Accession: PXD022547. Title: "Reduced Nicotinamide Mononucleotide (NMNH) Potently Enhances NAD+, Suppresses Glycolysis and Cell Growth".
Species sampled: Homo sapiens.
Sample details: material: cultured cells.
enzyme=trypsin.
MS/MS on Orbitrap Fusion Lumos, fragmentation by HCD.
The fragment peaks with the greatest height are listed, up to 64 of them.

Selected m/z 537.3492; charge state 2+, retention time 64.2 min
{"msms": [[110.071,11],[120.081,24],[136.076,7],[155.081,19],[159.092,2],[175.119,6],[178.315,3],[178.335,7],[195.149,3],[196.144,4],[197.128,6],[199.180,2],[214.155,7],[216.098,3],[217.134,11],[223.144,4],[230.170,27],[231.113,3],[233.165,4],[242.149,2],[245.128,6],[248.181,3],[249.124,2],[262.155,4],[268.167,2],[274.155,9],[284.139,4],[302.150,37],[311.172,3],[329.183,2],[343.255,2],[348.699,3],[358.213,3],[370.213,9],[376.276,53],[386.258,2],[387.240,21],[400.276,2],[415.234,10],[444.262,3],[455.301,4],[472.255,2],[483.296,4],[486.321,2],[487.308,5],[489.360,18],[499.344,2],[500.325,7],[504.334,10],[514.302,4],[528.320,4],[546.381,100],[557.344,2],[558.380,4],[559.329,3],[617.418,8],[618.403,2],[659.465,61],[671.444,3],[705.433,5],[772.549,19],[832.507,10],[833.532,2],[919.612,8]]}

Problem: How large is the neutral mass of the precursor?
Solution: Neutral mass: 1072.684 Da; formula: (m/z − 1.00728) × 2.

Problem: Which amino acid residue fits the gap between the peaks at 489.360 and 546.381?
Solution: They sit 57.021 apart, and that matches glycine (G) (residue mass 57.021).

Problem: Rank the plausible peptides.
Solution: GPFLLGIK[+229.1629] - very high

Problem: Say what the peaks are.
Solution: y3 at 546.381; y4 at 659.465; y1 at 376.276; b3 at 302.150; whole tag at 230.170; imm. F at 120.081; a4 at 387.240; y5 at 772.549; b2 at 155.081; y2 at 489.360; PF-CO internal at 217.134; b4 at 415.234; a3 at 274.155; y6 at 919.612; y7-NH3 2+ at 500.325; PF internal at 245.128; b5 at 528.320; b3-H2O at 284.139; PFL internal at 358.213

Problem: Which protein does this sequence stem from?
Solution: Cytoplasmic aconitate hydratase (ACO1, P21399), residues 786 to 793.

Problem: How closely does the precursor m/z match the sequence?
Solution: Theory gives m/z 537.3497; the error is then -0.8 ppm.

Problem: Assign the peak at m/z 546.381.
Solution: Ion: y3. m/z: 546.381. Corresponds to the last 3 residues (GIK), charge 1+.

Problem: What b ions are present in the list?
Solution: b2, b3, b4 and b5.